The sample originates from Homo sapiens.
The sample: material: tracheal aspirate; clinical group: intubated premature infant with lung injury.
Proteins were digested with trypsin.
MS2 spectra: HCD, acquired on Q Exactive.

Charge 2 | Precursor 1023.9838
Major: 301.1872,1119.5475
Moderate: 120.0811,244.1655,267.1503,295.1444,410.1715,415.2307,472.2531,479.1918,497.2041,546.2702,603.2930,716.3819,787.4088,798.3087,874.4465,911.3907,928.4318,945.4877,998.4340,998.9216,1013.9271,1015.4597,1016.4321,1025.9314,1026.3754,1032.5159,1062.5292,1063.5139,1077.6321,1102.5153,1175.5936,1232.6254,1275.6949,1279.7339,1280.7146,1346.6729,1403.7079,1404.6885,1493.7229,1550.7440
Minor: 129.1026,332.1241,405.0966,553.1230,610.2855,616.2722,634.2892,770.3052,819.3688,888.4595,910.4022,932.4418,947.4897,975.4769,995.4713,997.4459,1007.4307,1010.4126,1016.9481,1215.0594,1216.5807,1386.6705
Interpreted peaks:
244.1655  y2
415.2307  y4
603.2930  y5
716.3819  y6
787.4088  y7
874.4465  y8
945.4877  y9
1032.5159  y10
1119.5475  y11
1232.6254  y12
1346.6729  y13
1403.7079  y14
295.1444  b2
410.1715  b3
497.2041  b4
928.4318  b8
1015.4597  b9
129.1026  y1-H2O
1102.5153  y11-NH3
1386.6705  y14-NH3
479.1918  b4-H2O
798.3087  b7-NH3
910.4022  b8-H2O
911.3907  b8-NH3
997.4459  b9-H2O
998.4340  b9-NH3
267.1503  a2
120.0811  immonium F
Call: FFDSFGNLSSASAIM(cam)GNPK (0.30) or FFDSFGNLSSASAIMGNPK(cam) (0.10)
The fragments leave the site open.